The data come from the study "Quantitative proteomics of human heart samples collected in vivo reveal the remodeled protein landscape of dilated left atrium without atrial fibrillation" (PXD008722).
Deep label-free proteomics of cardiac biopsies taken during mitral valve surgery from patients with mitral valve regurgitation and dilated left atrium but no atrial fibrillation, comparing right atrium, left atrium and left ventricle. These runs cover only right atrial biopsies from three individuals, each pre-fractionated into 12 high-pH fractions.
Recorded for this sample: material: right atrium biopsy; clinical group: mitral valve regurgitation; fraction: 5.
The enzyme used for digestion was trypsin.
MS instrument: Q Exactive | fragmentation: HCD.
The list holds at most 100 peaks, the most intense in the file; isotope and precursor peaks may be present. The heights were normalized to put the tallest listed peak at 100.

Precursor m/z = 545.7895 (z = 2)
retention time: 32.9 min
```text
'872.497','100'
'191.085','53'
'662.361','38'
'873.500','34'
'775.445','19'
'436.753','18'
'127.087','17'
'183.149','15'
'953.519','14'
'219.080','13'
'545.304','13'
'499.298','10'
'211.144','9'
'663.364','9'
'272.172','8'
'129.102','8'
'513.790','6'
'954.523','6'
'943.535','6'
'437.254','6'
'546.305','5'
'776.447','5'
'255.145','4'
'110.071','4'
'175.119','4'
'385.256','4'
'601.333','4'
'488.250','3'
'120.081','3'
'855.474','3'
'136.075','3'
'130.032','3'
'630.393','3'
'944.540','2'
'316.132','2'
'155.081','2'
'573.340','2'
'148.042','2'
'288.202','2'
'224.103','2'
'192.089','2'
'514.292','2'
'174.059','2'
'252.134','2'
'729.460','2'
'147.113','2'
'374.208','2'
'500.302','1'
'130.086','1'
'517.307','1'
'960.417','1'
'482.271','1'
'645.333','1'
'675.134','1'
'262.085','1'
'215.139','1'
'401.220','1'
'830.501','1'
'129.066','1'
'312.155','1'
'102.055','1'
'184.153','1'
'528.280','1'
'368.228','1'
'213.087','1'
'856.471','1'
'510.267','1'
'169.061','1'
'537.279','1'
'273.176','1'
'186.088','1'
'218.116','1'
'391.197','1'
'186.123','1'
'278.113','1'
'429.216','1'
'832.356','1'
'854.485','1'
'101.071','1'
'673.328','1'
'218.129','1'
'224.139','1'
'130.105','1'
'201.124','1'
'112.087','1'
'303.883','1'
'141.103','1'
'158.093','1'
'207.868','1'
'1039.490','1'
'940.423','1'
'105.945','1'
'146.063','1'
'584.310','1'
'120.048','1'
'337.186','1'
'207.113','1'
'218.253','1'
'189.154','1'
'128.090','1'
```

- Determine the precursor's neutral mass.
  Mass (neutral) 1089.564 Da, computed as (m/z − 1.00728) × 2.

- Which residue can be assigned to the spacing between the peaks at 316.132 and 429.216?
  The observed gap, 113.084, agrees with the residue mass of leucine or isoleucine (L/I), 113.084.

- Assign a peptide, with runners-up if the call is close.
  1. M[+15.9949]APLYNLPR: 99%

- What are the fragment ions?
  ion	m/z
immonium R-NH3	112.087
a1+	120.048
immonium Y	136.075
b2-CH4SO+	155.081
y1-NH3+	158.093
y1+	175.119
int(PL-CO)	183.149
int(PL-CO) isotope	184.153
a2+	191.085
a2+ isotope	192.089
int(PL)	211.144
b2+	219.080
b3-CH4SO+	252.134
y2-NH3+	255.145
y2+	272.172
y2+ isotope	273.176
int(YN)	278.113
b3+	316.132
y3-NH3+	368.228
int(PLY)	374.208
y3+	385.256
int(LYN)	391.197
a4+	401.220
b4+	429.216
y7++	436.753
y7++ isotope	437.254
y4-NH3+	482.271
int(PLYN)	488.250
y4+	499.298
y4+ isotope	500.302
parent-CH4SO++	513.790
parent-CH4SO++ isotope	514.292
b5-CH4SO+	528.280
parent-NH3++	537.279
int(PLYNL)	601.333
y5-NH3+	645.333
y5+	662.361
y5+ isotope	663.364
y6+	775.445
y6+ isotope	776.447
y7-NH3+	855.474
y7-NH3+ isotope	856.471
y7+	872.497
y7+ isotope	873.500
y8+	943.535
y8+ isotope	944.540

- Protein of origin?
  Ryanodine receptor 2 (RYR2, Q92736), residues 3605 to 3613 (shared; other genes: 1).

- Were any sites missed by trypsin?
  Zero missed sites.